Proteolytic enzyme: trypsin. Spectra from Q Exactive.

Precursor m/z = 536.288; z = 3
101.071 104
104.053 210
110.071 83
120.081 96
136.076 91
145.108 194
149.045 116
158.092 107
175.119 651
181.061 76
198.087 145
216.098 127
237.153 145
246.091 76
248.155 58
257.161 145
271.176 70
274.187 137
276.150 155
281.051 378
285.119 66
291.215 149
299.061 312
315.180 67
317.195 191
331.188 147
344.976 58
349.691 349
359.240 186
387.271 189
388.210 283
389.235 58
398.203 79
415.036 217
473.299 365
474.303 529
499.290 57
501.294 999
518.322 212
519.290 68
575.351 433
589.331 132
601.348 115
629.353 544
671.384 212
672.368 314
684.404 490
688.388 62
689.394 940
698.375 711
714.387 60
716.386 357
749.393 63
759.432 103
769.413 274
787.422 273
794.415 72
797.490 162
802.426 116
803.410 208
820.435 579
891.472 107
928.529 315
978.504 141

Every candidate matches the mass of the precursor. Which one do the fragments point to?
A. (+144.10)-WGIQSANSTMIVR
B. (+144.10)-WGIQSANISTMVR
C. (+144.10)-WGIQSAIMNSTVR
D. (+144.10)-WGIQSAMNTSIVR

Pick D, (+144.10)-WGIQSAMNTSIVR.

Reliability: 99%
Annotation: 501.29 is b3 | 689.39 is y6 | 698.38 is b5-H2O | 175.12 is y1 | 820.44 is y7 | 629.35 is b4 | 474.30 is y4 | 575.35 is y5 | 473.30 is a3 | 716.39 is b5 | 672.37 is y6-NH3 | 388.21 is b2 | 769.41 is b6-H2O | 787.42 is b6 | 671.38 is y6-H2O | 104.05 is Imm-M | 803.41 is y7-NH3 | 145.11 is tag ion | 387.27 is y3 | 331.19 is b1 | 198.09 is int QS-H2O | 257.16 is y2-NH3 | 978.50 is y9 | 274.19 is y2 | 216.10 is int QS | 802.43 is y7-H2O | 891.47 is y8 | 158.09 is y1-NH3 | 101.07 is Imm-Q | 759.43 is a6 | 246.09 is int MN | 688.39 is a5